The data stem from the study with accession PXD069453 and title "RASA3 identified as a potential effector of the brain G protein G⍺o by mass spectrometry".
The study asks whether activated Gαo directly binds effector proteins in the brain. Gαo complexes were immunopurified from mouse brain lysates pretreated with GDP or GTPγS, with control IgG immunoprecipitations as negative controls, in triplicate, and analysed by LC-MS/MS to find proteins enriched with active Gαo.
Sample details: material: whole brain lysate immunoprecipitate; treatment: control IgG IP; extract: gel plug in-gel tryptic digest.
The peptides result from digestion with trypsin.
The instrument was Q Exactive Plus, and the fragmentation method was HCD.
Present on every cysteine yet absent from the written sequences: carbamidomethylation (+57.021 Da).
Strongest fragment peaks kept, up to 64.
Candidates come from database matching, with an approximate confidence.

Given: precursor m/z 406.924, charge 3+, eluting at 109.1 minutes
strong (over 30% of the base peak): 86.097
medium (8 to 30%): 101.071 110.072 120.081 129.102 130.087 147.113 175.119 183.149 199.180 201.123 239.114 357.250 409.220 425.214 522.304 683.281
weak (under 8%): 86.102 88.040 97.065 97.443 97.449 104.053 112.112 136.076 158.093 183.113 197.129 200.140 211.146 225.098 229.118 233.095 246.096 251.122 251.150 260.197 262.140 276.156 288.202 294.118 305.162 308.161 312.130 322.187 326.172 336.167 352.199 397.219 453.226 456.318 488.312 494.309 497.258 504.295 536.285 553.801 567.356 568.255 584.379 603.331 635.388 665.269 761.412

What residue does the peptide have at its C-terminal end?
K = lysine.

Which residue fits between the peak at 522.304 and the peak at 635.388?
The interval measures 113.084 and matches leucine or isoleucine (L/I), residue mass 113.084.

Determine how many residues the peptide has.
Peptide length = 11 residues.

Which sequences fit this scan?
THLGLIQVPLK - 0.99

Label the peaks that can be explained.
86.10 → imm. L/I
357.25 → y3+
147.11 → y1+
522.30 → b5+
183.15 → PL-CO internal
129.10 → y1-H2O+
110.07 → imm. H
409.22 → b4+
101.07 → imm. Q
239.11 → b2+
130.09 → y1-NH3+
494.31 → a5+
456.32 → y4+
211.15 → PL internal
567.36 → y5-NH3+
260.20 → y2+
635.39 → b6+
352.20 → b3+
584.38 → y5+
197.13 → VP internal
251.15 → HL internal
504.30 → b5-H2O+

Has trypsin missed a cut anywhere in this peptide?
Missed cleavages: none.

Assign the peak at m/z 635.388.
The ion observed at m/z 635.388 is b6+. It represents the first 6 residues (THLGLI), charge 1+.